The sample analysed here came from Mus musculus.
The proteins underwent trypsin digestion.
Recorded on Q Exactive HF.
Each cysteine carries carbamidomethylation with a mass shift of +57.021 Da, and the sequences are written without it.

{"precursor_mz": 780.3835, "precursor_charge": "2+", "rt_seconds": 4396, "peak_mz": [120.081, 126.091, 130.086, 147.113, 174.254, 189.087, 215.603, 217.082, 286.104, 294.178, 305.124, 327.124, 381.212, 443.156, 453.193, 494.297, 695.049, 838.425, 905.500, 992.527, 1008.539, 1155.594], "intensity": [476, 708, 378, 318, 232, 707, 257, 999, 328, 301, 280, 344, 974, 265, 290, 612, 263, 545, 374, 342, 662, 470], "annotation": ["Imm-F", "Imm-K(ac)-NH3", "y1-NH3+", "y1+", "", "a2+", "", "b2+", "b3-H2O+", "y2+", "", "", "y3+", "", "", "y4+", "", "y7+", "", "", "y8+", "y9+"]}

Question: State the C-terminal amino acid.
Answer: Lysine (K)

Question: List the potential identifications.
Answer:
1. SESTFK[Acetyl]NTEISFK [firm]

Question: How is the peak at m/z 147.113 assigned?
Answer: m/z 147.113 represents y1+, namely the last residue (K), charge 1+.

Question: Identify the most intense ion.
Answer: The ion b2+ gives the peak at m/z 217.082; it corresponds to the first 2 residues (SE), charge 1+.

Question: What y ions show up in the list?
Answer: y1, y2, y3, y4, y7, y8 and y9.